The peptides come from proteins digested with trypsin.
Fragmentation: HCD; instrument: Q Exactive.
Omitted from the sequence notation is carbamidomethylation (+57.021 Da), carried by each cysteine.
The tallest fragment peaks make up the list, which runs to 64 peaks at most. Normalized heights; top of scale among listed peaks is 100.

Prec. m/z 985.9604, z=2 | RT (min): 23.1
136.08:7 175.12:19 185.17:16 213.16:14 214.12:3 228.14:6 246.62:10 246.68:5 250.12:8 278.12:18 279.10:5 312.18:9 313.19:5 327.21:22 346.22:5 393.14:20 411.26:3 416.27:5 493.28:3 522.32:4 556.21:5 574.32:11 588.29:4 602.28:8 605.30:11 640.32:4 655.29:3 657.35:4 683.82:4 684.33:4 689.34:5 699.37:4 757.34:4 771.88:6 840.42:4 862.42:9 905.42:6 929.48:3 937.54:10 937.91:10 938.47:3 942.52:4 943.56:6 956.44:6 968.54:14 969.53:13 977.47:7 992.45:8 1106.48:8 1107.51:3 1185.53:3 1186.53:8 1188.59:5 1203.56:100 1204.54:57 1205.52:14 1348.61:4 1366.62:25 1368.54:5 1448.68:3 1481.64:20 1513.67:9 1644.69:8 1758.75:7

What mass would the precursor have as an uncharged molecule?
Neutral mass: 1969.906 Da; formula: (m/z − 1.00728) × 2.

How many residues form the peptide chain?
Its length is 16 residues.

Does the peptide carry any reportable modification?
No, none to report.

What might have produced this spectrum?
VINYDYPNSSEDYVHR
Confidence: 99%
Lower-ranked matches: none

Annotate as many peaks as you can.
1203.56 is y10; 1366.62 is y11; 327.21 is b3; 1481.64 is y12; 393.14 is int. NYD; 175.12 is y1; 278.12 is int. NY; 185.17 is a2; 213.16 is b2; 574.32 is y4; 605.30 is b5; 312.18 is y2; 602.28 is y10^2; 250.12 is int. NY-28; 1186.53 is y10-17; 1644.69 is y13; 1106.48 is y9; 992.45 is y8; 136.08 is imm(Y); 1758.75 is y14; 905.42 is y7; 228.14 is int. IN; 556.21 is int. NYDY; 689.34 is y5; 683.82 is y11^2; 1348.61 is y11-18; 1185.53 is y10-18; 411.26 is y3

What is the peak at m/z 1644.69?
m/z 1644.69 = y13; the last 13 residues (YDYPNSSEDYVHR), charge 1+.

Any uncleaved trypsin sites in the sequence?
Missed cleavages: none.